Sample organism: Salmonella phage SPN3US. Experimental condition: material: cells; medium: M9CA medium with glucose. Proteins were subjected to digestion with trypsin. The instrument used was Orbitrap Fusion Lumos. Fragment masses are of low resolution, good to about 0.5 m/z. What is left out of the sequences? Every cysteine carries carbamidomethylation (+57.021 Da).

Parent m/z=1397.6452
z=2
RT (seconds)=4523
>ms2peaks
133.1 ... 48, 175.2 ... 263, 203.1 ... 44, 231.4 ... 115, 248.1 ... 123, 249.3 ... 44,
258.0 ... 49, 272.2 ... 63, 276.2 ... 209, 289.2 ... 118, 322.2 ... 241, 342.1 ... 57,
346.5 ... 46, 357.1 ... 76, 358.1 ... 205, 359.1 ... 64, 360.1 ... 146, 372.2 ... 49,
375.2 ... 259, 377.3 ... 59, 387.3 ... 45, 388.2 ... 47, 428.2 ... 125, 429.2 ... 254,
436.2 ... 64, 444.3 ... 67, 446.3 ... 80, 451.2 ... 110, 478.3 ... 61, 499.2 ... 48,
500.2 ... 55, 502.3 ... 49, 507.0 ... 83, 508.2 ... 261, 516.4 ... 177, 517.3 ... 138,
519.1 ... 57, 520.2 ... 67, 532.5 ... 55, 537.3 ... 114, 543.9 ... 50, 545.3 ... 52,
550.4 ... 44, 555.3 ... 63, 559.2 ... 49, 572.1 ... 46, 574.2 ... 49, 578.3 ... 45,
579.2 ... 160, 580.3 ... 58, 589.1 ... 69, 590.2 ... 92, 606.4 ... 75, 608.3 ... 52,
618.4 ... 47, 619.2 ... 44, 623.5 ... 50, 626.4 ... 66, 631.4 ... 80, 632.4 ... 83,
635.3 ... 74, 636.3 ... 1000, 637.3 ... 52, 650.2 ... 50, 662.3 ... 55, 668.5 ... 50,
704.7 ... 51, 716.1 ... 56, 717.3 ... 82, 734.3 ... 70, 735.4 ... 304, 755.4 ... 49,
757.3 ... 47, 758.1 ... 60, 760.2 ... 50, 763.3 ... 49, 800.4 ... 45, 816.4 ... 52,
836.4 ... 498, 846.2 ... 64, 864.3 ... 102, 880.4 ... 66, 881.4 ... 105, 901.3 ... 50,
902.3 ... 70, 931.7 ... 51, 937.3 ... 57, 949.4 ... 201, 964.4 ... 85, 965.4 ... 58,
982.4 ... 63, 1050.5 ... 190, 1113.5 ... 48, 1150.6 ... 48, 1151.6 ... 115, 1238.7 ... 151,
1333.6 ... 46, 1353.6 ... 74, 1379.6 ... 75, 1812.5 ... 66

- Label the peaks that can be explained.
  175.2	y(1)
248.1	a(2)
258.0	b(2)-H2O
276.2	b(2)
322.2	y(2)
358.1	b(3)-NH3
359.1	b(3)-NH3 M+1
375.2	b(3)
428.2	b(4)-H2O
429.2	b(4)-NH3
446.3	b(4)
451.2	y(3)
508.2	y(4)
578.3	a(5)
579.2	y(5)
580.3	y(5) M+1
636.3	y(6)
637.3	y(6) M+1
717.3	b(6)-NH3 or y(7)-H2O
734.3	b(6)
735.4	y(7)
836.4	y(8)
864.3	b(7)-NH3
881.4	b(7)
949.4	y(9)
964.4	b(8)-H2O
982.4	b(8)
1050.5	y(10)
1150.6	b(10)
1151.6	y(11)
1238.7	y(12)
1333.6	y(24)²⁺

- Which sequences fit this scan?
  QFVACQM[Oxidation]TPAQYDSTTLTVGAGEFR
Certainty: near certain, 99%
Alternatives: none in contention

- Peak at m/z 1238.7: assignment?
  m/z 1238.7, ion y(12), the last 12 residues (STTLTVGAGEFR), charge 1+.

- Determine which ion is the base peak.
  m/z 636.3 is labelled y(6), which refers to the last 6 residues (GAGEFR), charge 1+.